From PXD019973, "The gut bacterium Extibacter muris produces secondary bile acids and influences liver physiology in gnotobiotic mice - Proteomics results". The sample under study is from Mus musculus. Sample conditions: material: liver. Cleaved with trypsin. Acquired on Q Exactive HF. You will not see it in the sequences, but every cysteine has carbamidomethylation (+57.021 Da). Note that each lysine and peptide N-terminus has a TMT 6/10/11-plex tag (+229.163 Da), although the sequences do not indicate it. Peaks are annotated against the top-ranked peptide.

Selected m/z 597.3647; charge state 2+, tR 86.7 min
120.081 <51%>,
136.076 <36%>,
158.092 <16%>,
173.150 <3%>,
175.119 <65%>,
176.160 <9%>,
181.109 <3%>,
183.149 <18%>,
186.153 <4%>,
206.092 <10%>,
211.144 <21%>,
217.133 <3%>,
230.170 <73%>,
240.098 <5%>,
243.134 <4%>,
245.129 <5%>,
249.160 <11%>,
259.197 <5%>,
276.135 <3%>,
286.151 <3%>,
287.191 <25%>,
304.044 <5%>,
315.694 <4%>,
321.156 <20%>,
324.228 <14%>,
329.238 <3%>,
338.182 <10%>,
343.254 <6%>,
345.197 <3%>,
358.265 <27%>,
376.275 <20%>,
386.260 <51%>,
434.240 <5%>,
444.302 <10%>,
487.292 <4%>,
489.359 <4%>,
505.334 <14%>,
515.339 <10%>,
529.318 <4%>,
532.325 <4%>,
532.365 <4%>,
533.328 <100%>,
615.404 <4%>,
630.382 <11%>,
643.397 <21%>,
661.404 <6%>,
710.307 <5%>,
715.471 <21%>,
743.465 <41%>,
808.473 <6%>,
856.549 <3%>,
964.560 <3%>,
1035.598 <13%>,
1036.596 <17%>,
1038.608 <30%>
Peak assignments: 175.119 = y1 +R, 338.182 = y2 +Y, 661.404 = y5 +PLL, 808.473 = y6 +F, 287.191 = b1 +G, 386.260 = b2 +V, 533.328 = b3 +F, 630.382 = b4 +P, 743.465 = b5 +L, 856.549 = b6 +L, 158.092 = y1-17, 321.156 = y2-17, 434.240 = y3-17, 259.197 = a1, 358.265 = a2, 505.334 = a3, 715.471 = a5, 183.149 = int PL-28, 211.144 = int PL, 217.133 = int FP-28, 245.129 = int FP, 324.228 = int PLL, 487.292 = int PLLY, 120.081 = immonium F, 136.076 = immonium Y, 230.170 = cleaved tag
Possible sequences:
1. GVFPLLYR [99%]
Chemical formula: C56[13C]4H93N12[15N]O12 | Calculated mass: 1192.7171 Da | Share of listed intensity explained: 74% | Taxon: Mus musculus | Precursor neutral mass: 1192.715 Da | Residues whose order the peaks leave open: none